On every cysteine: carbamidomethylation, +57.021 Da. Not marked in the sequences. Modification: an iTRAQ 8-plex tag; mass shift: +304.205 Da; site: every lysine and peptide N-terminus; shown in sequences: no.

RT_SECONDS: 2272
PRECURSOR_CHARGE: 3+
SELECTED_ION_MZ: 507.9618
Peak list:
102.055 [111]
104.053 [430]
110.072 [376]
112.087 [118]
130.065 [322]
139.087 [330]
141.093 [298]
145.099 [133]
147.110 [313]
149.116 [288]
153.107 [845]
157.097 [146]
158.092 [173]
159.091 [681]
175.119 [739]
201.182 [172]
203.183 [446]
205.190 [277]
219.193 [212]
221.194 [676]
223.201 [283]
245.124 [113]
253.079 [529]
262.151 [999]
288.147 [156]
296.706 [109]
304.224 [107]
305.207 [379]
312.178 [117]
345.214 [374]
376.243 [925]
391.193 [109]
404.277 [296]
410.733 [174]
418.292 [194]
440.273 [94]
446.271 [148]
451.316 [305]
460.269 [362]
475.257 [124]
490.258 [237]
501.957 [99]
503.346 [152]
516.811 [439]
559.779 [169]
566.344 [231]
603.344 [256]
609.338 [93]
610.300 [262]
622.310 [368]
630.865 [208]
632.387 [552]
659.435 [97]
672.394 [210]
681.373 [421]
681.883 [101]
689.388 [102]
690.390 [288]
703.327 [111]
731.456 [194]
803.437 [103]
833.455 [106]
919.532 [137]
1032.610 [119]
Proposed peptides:
1) IRDMVIVESR (99%)
Matched intensity: 33%
Cleavages seen: 8 of 9
Fragment matches:
y1+	175.119
y2+	262.151
y3+	391.193
y4+	490.258
y5+	603.344
y7+	833.455
b1+	418.292
b3++	345.214
b4++	410.733
b5+	919.532
b5++	460.269
b6+	1032.610
b6++	516.811
b7++	566.344
b8++	630.865
y1-NH3+	158.092
y2-NH3+	245.124
b3-NH3+	672.394
b4-NH3+	803.437
prec-H2O+++	501.957
imm. E	102.055
imm. M	104.053
imm. R-NH3	112.087

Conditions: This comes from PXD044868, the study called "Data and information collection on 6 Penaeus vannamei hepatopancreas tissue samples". This sample is of Penaeus vannamei origin. Recorded for this sample: material: hepatopancreas; treatment: white spot syndrome virus infection; time: 12 h post infection. The digestion used trypsin. Mass spectrometer: Q Exactive HF.